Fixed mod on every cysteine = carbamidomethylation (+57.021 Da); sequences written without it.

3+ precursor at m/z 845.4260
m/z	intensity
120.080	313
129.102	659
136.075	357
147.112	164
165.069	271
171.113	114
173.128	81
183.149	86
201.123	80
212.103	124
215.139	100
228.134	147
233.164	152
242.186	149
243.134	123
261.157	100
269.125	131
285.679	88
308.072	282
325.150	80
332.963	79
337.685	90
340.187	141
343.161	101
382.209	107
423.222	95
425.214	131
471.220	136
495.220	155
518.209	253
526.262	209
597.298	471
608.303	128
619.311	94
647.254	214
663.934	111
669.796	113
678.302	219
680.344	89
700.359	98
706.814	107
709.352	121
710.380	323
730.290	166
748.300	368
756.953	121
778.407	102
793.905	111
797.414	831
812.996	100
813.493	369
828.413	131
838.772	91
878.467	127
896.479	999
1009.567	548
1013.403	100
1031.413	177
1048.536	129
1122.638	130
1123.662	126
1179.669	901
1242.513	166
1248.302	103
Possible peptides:
* M[+15.9949]CPIETPEGPNIGLIVSLATYSR: secure
Cleavages seen: 15 of 22
Measured neutral mass: 2533.256 Da
Residues the ladder does not order: M1-C2, P3-I4, P7-G9, P10-N11, Y21-R23
Ions assigned:
- immonium Y, 136.075
- IG internal, 171.113
- SL-CO internal, 173.128
- SL internal, 201.123
- PN internal, 212.103
- IE-CO internal, 215.139
- NI internal, 228.134
- IE internal, 243.134
- GPN internal, 269.125
- b2, 308.072
- PIE internal, 340.187
- GPNI internal, 382.209
- y3, 425.214
- PEGPN internal, 495.220
- b4, 518.209
- y4, 526.262
- y5, 597.298
- PEGPNI internal, 608.303
- b5, 647.254
- y6, 710.380
- b6-H2O, 730.290
- b6, 748.300
- y7, 797.414
- y8-H2O, 878.467
- y8, 896.479
- y9, 1009.567
- b9-H2O, 1013.403
- b9, 1031.413
- y10, 1122.638
- y11, 1179.669
- b11, 1242.513

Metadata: Sample origin: Borreliella burgdorferi. Sample details: run type: fraction series; strain: B31-5A4; extract: total proteome, high pH reversed-phase fractionation; fraction: fraction 11.